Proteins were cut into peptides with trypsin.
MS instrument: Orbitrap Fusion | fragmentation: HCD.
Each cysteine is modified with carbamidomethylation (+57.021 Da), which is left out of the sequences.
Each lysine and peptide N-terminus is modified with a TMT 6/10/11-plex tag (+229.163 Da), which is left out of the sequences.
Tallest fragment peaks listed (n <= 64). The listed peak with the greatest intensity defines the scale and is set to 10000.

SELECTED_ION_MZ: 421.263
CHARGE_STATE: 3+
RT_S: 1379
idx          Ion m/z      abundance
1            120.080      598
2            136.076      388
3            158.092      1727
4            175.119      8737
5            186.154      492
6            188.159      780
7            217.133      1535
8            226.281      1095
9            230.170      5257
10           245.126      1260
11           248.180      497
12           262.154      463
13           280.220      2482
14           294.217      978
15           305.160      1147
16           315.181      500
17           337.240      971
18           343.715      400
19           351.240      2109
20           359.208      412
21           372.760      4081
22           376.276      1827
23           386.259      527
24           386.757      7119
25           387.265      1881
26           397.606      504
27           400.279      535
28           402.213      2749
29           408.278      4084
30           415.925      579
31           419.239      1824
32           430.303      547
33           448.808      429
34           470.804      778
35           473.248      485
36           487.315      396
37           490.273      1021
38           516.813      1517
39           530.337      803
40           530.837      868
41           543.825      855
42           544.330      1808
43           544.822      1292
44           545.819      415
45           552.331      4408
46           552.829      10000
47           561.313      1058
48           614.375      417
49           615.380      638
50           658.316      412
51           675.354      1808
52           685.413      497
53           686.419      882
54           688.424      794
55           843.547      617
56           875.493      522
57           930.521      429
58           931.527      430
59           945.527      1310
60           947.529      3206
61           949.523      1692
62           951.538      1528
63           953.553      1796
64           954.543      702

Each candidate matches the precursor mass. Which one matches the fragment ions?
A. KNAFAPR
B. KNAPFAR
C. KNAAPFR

Option C.

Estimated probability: 99%
Peaks accounted for:
mz,ion
175.119,y1
386.757,b3^2+
230.170,intact tag
402.213,y3-NH3
351.240,b2^2+
419.239,y3
544.330,b6^2+
675.354,y6
158.092,y1-NH3
305.160,y2-NH3
561.313,y5
490.273,y4
294.217,b1^2+
470.804,b5^2+
843.547,b4
120.080,Imm-F
473.248,y4-NH3